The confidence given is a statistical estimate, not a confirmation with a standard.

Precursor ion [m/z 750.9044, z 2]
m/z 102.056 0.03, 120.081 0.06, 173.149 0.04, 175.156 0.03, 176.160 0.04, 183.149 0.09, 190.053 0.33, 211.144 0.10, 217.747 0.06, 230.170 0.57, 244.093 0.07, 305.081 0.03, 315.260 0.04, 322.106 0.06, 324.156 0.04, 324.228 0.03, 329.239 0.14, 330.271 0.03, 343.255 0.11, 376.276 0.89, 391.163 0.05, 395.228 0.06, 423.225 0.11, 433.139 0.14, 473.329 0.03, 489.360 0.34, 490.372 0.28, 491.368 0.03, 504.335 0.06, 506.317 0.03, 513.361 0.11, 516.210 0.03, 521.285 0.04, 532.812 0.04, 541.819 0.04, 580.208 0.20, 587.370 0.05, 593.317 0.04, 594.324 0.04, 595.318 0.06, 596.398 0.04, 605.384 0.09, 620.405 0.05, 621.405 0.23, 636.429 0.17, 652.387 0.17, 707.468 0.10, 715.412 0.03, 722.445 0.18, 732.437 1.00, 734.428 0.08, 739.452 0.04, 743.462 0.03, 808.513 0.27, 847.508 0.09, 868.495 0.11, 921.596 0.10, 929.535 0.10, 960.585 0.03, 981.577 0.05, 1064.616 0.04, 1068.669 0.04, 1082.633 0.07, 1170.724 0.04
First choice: (+42.01)-M(+15.99)DQFITAFLK(+229.16) [0.99]
Calculated mass: 1499.7897 Da
Order not fixed by the main ion series: none
Assigned peaks: 376.276 y1+, 230.170 tag ion, 489.360 y2+, 190.053 b1+, 808.513 y5+, 580.208 b4+, 636.429 y3+, 433.139 b3+, 921.596 y6+, 707.468 y4+, 120.081 Imm-F, 391.163 DQF internal, 1068.669 y7+, 305.081 b2+, 516.210 b4-CH4SO+
Probable co-eluting peptide: (+229.16)-GLLPEELTPLILETQK(+229.16), 3+, precursor 751.46. Ions: 504.335 y2+, 513.361 b3+, 605.384 y3+, 734.428 y4+, 739.452 b5+, 847.508 y5+, 868.495 b6+, 981.577 b7+, 1082.633 b8+, 1170.724 y8+

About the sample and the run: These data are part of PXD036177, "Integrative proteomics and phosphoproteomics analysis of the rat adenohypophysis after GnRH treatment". Source organism: Rattus norvegicus. Experimental condition: material: adenohypophysis; multiplexed conditions: negative control and GnRH (gonadorelin) treated. Proteolysis: trypsin. MS/MS on Q Exactive HF, fragmentation by HCD.